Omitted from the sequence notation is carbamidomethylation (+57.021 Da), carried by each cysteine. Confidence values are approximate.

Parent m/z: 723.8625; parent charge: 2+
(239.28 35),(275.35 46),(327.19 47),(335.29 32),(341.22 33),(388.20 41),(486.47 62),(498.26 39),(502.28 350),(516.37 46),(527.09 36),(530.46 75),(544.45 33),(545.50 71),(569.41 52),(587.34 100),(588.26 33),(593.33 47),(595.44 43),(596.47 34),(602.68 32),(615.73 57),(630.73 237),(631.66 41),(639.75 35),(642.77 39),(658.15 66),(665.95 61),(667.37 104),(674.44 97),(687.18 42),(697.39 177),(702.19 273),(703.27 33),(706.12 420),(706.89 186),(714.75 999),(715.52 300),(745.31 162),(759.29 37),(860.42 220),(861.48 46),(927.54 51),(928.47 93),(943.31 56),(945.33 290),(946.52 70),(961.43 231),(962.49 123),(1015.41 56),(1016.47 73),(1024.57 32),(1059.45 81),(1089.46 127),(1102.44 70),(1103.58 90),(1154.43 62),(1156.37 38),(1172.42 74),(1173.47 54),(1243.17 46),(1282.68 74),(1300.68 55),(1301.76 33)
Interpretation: VSGNKTDQDNIQK, 99%
PTMs: none | Calculated mass: 1445.7110 Da | Precursor mass error: -0.4 ppm | Bonds covered: 10 of 12 | Precursor neutral mass: 1445.710 Da | Order taken from the database: G3-N4, Q8-D9
Ion assignments:
341.22,b4-NH3
388.20,y3
502.28,y4
587.34,b6
588.26,b6 13C
630.73,y11++
674.44,y12++
702.19,b7
703.27,b7 13C
714.75,parent-H2O++
745.31,y6
860.42,y7
861.48,y7 13C
928.47,b9-NH3
943.31,y8-H2O
945.33,b9
946.52,b9 13C
961.43,y8
962.49,y8 13C
1059.45,b10
1089.46,y9
1154.43,b11-H2O
1172.42,b11
1173.47,b11 13C
1282.68,b12-H2O
1300.68,b12
1301.76,b12 13C

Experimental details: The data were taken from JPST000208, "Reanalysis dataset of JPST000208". Sampled organism(s): Homo sapiens. Experimental condition: material: cultured cells; health: colorectal cancer; mixed cell lines: SW480 (non-metastatic) and SW620 (metastatic). Proteolysis: trypsin. Acquisition was done on LTQ Orbitrap Velos. Low-resolution MS/MS; allow 0.5 m/z on fragment masses.